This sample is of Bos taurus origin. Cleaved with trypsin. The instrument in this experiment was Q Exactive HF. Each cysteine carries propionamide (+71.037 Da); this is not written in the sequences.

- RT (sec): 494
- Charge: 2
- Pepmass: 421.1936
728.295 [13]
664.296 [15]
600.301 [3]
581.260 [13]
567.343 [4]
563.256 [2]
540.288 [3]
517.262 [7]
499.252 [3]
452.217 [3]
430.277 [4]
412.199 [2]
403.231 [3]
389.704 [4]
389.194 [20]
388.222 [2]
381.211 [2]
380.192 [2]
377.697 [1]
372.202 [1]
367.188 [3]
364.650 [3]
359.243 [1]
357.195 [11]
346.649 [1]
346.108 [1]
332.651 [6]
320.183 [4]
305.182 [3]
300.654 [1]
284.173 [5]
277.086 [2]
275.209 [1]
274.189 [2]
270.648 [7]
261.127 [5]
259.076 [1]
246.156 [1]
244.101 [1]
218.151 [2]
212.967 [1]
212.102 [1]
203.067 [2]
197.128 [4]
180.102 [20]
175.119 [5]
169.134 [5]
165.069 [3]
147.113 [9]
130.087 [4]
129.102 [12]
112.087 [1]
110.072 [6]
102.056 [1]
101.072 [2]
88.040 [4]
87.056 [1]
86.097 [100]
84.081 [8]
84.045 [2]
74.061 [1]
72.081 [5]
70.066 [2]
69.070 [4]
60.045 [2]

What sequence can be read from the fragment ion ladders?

Precursor m/z 421.1936, charge 2+, neutral mass 840.373 Da.

y series, C-terminal residue first, counted from water plus a proton (19.018):
y1 147.113: +128.095 = K
y2 218.151: +71.038 = A
y3 305.182: +87.031 = S
y4 452.217: +147.035 = M(+15.99)
y5 581.260: +129.043 = E
y6 728.295: +147.035 = M(+15.99)
Intact peptide (MH+) less the final y ion: 113.08 = L/I

We match the spectrum to IM[+15.9949]EM[+15.9949]SAK, calculated mass 840.372 Da. The mass differences alone cannot distinguish L from I.

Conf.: very high
Annotation:
immonium L/I: 86.10
prec-CH4SO 2+: 389.19
y6-CH4SO: 664.30
y5: 581.26
y6: 728.30
y1-H2O: 129.10
y1: 147.11
immonium K-NH3: 84.08
y5-CH4SO: 517.26
y6-CH4SO 2+: 332.65
b2: 261.13
y1-NH3: 130.09
b2-CH4SO: 197.13
y3: 305.18
y4: 452.22
y6 2+: 364.65
y2: 218.15
immonium E-H2O: 84.05
immonium S: 60.05
internal M[+15.9949]E: 277.09
internal M[+15.9949]E-H2O: 259.08
immonium E: 102.06